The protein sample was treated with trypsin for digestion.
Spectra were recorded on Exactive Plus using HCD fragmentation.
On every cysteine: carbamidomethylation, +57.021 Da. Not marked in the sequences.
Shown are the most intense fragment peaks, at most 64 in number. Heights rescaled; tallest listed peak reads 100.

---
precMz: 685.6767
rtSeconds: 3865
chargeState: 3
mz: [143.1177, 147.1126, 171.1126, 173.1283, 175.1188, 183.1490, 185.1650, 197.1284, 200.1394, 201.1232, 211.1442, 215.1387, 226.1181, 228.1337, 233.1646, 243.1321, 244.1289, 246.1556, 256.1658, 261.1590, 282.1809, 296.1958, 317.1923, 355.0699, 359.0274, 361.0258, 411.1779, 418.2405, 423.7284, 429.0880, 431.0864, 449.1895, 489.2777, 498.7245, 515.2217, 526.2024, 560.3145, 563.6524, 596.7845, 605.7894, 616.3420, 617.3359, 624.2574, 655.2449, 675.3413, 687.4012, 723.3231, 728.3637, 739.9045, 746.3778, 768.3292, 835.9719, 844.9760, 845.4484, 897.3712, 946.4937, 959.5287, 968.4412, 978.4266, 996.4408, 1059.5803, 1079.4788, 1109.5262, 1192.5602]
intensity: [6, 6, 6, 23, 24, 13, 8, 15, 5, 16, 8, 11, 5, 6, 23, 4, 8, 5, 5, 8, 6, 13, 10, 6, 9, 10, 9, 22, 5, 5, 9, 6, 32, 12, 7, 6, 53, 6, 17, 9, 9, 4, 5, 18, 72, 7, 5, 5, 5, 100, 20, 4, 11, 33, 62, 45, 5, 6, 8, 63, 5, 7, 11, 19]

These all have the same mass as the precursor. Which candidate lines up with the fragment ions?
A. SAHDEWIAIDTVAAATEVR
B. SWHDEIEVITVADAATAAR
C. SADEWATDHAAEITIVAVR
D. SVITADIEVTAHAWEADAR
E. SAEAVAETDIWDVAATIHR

Answer: B

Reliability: 0.99
Peaks accounted for: 143.1177 is int. VA-CO | 171.1126 is int. VA | 173.1283 is int. TV-CO | 175.1188 is y1 | 197.1284 is int. IT-H2O | 201.1232 is int. TV | 215.1387 is int. IT | 226.1181 is int. AAT-H2O | 243.1321 is int. EI | 244.1289 is int. AAT | 246.1556 is y2 | 317.1923 is y3 | 411.1779 is b3 | 418.2405 is y4 | 449.1895 is b7 2+ | 489.2777 is y5 | 498.7245 is b8 2+ | 526.2024 is b4 | 560.3145 is y6 | 596.7845 is b10-H2O 2+ | 605.7894 is b10 2+ | 655.2449 is b5 | 675.3413 is y7 | 728.3637 is y8-H2O | 746.3778 is y8 | 768.3292 is b6 | 845.4484 is y9 | 897.3712 is b7 | 946.4937 is y10 | 968.4412 is a8 | 978.4266 is b8-H2O | 996.4408 is b8 | 1059.5803 is y11 | 1109.5262 is b9 | 1192.5602 is b10-H2O